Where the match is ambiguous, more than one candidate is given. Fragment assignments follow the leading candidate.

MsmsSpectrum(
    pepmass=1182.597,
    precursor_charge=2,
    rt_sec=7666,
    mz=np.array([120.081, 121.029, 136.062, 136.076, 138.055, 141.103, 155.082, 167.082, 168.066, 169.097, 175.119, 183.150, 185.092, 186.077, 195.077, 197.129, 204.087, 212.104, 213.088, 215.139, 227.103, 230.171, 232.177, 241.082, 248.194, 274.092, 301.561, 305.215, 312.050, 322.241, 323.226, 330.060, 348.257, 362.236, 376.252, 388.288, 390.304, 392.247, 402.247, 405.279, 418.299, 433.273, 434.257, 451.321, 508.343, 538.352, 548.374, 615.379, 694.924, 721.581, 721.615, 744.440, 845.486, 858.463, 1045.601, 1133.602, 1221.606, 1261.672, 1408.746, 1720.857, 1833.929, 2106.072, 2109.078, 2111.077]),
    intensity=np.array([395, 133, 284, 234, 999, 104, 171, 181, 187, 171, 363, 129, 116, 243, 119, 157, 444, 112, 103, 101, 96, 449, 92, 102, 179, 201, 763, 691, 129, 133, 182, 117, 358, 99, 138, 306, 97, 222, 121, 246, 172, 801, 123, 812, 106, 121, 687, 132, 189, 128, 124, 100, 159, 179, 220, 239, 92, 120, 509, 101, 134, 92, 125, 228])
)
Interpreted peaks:
120.081  imm(F)
175.119  y1
305.215  intact tag
402.247  y4
405.279  a1
433.273  b1
615.379  b3-H3PO4
744.440  y7
845.486  y8
858.463  b5-H3PO4
1045.601  y10
1133.602  p-H3PO4^2
1221.606  b8-H3PO4
1261.672  y12
1408.746  y13
1720.857  y16-H3PO4
1833.929  y17-H3PO4
Call: (+304.21)-QIS(+79.97)QDFSELSTQLTGVAR (prob. 99%)
Modifications: a TMTpro tag on the N-terminus and phosphorylation on S3 | Molecular formula: C92[13C]7H164N25[15N]2O37P | Monoisotopic mass: 2363.1695 Da | Backbone bonds with an ion: 8 of 17 | Source protein: Vacuolar fusion protein MON1 homolog A (Mon1a, Q6PDG8) | Measured neutral mass: 2363.179 Da | Stretches of unproven order: I2-D5, S7-E8, L9-S10, Q12-T14, G15-A17

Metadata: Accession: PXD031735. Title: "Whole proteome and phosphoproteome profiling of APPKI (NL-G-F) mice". The sample analysed here came from Mus musculus. Sample details: material: brain. Digestion protease: trypsin. The measurements used Q Exactive HF as the mass spectrometer and HCD for fragmentation.